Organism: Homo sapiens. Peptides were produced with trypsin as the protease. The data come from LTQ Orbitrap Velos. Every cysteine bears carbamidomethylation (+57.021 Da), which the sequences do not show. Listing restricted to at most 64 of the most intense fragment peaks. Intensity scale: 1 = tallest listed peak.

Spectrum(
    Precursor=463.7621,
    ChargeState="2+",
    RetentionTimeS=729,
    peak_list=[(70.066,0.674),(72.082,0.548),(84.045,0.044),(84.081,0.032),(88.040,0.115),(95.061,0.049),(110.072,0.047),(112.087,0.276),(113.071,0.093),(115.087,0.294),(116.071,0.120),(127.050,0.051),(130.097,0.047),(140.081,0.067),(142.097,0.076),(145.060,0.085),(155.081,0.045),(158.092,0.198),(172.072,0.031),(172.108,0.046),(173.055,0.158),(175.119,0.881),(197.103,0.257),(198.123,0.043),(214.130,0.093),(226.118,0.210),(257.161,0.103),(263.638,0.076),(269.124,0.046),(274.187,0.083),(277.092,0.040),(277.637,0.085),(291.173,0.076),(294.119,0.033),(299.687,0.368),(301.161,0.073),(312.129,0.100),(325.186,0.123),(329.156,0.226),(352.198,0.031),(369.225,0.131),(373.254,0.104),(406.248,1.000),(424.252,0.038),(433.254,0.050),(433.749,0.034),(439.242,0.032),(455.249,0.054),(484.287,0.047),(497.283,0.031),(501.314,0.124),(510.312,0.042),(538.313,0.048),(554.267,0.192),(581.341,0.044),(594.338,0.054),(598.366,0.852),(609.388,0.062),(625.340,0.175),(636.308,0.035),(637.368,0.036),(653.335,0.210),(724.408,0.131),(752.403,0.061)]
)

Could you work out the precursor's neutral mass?
It is 925.510 Da, since (m/z − 1.00728) × 2 gives that value.

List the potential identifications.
{"DGRPQVVR": "99%"}

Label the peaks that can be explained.
y1+ (175.12) | y2+ (274.19) | y3+ (373.25) | y4+ (501.31) | y5+ (598.37) | y5++ (299.69) | y7++ (406.25) | b2+ (173.06) | b3+ (329.16) | b5+ (554.27) | b5++ (277.64) | b6+ (653.34) | b7+ (752.40) | y1-NH3+ (158.09) | y2-NH3+ (257.16) | y4-NH3+ (484.29) | y5-NH3+ (581.34) | y5-NH3++ (291.17) | y6-NH3++ (369.23) | b3-NH3+ (312.13) | b5-NH3++ (269.12) | b6-NH3+ (636.31) | a1+ (88.04) | a2+ (145.06) | a3+ (301.16) | a6+ (625.34) | a7+ (724.41) | p-NH3++ (455.25) | internal-PQ-CO (198.12) | internal-GR (214.13) | internal-PQ (226.12) | internal-PQV (325.19) | internal-PQVV (424.25) | internal-GRPQ (439.24) | immonium P (70.07) | immonium V (72.08) | immonium Q-NH3 (84.05) | immonium R-NH3 (112.09)